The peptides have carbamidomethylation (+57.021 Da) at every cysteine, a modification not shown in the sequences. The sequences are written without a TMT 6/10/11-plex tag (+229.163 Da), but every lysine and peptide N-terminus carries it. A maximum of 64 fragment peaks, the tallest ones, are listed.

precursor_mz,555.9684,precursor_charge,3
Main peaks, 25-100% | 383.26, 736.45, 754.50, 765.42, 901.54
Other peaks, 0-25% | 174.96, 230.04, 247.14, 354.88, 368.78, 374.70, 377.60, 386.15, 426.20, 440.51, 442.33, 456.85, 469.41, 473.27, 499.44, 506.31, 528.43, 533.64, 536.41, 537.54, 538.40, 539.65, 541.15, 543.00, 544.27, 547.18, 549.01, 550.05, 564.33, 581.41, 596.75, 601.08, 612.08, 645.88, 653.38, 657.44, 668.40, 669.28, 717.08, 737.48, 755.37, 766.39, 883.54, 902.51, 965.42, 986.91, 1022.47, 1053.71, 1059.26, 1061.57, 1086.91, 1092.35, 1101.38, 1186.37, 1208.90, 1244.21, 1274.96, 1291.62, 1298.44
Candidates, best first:
1. IYFTFPLENHR	99%
Formula: C77[13C]4H117N18[15N]O19 | Share of listed intensity explained: 62% | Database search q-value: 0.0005 | Observed mass: 1664.883 Da
Assigned peaks:
y6++ 383.26
y3 426.20
b5-H2O++ or y10+++ 442.33
y7++ 456.85
b2 506.31
parent-H2O+++ 550.05
b3 653.38
y5 668.40
y5 iso1 669.28
b4-H2O 736.45
b4-H2O iso1 737.48
b4 754.50
b4 iso1 755.37
y6 765.42
y6 iso1 766.39
b5-H2O 883.54
b5 901.54
b5 iso1 902.51

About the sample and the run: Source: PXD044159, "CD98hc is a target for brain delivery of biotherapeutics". The sample under study is from Homo sapiens. The proteins were cleaved with trypsin. The spectra come from Orbitrap Fusion, and fragmentation was by CID. Low-resolution MS/MS; allow 0.5 m/z on fragment masses.